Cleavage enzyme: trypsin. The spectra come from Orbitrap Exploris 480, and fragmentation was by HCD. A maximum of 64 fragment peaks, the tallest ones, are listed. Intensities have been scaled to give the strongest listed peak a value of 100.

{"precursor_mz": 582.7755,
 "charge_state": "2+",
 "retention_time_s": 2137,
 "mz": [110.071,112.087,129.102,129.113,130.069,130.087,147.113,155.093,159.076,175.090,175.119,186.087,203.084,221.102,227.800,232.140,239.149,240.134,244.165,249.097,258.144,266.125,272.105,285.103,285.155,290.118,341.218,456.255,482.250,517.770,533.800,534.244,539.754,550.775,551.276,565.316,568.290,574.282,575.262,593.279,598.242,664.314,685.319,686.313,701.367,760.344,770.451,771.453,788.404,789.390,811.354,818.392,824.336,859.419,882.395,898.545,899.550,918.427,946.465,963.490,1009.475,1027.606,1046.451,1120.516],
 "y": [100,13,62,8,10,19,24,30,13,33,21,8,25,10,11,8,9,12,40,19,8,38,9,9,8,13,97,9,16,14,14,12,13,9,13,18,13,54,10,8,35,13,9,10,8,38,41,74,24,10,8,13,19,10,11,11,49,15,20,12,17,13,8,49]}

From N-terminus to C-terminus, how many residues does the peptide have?
The peptide has 10 residues.

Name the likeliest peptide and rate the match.
HM[Oxidation]QANPEPPK (near certain)

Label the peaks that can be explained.
110.07 is immonium H, 129.10 is y1-H2O, 130.09 is y1-NH3, 147.11 is y1, 221.10 is b2-CH4SO, 244.17 is y2, 285.10 is b2, 341.22 is y3, 534.24 is b5-CH4SO, 550.78 is precursor-CH4SO++, 598.24 is b5, 824.34 is b7, 963.49 is y9-CH4SO, 1009.48 is y9-H2O
Likely co-fragmented peptide: VGQAM[Oxidation]ASTEEK [z=2] - 285.16 is b3, 593.28 is y5, 664.31 is y6, 811.35 is y7